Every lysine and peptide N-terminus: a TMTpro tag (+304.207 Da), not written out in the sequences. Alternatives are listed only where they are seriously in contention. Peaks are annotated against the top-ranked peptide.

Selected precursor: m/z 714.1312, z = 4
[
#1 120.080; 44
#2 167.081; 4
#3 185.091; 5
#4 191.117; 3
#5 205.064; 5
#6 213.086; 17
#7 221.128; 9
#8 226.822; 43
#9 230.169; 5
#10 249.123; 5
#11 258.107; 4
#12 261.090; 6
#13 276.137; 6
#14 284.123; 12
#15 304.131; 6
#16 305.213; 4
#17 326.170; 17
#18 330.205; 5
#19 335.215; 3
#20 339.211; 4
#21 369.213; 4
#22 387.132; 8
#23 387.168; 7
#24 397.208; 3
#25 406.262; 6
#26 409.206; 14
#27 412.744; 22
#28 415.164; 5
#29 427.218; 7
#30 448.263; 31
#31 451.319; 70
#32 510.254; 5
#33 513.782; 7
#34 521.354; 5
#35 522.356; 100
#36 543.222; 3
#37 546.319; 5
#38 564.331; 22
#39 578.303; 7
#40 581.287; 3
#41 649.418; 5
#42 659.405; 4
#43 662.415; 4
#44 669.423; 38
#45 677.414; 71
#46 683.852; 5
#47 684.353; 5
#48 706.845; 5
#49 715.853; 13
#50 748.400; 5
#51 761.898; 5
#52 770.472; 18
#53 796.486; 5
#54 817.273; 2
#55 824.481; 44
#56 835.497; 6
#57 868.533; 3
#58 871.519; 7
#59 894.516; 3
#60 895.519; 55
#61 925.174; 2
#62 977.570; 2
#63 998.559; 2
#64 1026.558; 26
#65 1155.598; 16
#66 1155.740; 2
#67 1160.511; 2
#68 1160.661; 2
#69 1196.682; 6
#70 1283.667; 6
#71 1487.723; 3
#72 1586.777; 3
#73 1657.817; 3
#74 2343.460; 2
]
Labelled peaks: 451.319 [y1]; 522.356 [y2]; 669.423 [y3]; 335.215 [y3++]; 770.472 [y4]; 871.519 [y5]; 1196.682 [y8]; 406.262 [b1]; 564.331 [b3]; 677.414 [b4]; 824.481 [b5]; 895.519 [b6]; 1026.558 [b7]; 1155.598 [b8]; 1283.667 [b9]; 1487.723 [b11]; 1586.777 [b12]; 1657.817 [b13]; 546.319 [b3-H2O]; 659.405 [b4-H2O]; 649.418 [a4]; 796.486 [a5]; 998.559 [a7]; 185.091 [int. PD-CO]; 205.064 [int. M[+15.9949]G]; 213.086 [int. PD]; 221.128 [int. TF-CO]; 249.123 [int. TF]; 258.107 [int. EQ]; 261.090 [int. ME]; 284.123 [int. APD]; 304.131 [int. M[+15.9949]GV]; 326.170 [int. PDL]; 397.208 [int. APDL]; 427.218 [int. PDLT]; 120.080 [imm F]; 305.213 [tag ion]
Sequence: TGTLFAMEQM[+15.9949]GVAPDLTTFAK
Chance of being right: 99%
Close rivals: none in contention
PTMs: oxidation on M10; Mass error: +0.3 ppm; Intensity explained: 72%; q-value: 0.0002; Measured neutral mass: 2852.496 Da; Order taken from the database: G2-T3, M10-G11, P14-L16

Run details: Proteins were digested with trypsin. Mass spectrometer: Orbitrap Fusion Lumos.